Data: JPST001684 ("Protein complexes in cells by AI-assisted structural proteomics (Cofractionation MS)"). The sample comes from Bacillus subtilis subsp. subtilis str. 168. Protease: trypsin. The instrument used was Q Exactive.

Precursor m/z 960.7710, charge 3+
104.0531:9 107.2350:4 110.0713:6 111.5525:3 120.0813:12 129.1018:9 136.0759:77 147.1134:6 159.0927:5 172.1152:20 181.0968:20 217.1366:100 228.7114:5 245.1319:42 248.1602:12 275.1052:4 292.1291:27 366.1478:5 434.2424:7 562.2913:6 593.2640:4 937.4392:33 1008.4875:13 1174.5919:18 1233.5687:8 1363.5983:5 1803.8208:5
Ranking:
1. MIYQGFASVYDELMSHAPYDQWTK [high]
Elemental formula: C132H186N30O39S2
Monoisotopic mass: 2879.2935 Da
Species: Bacillus subtilis
Residues the ladder does not order: M1-I2, Y3-G5, F6-L13, M14-H16, P18-D20
Assigned peaks:
104.0531,M immonium
110.0713,H immonium
120.0813,F immonium
129.1018,y1-H2O
136.0759,Y immonium
147.1134,y1
159.0927,W immonium
217.1366,a2
245.1319,b2
248.1602,y2
292.1291,internal YQ
434.2424,y3
562.2913,y4
593.2640,b5
937.4392,y7
1008.4875,y8
1363.5983,y11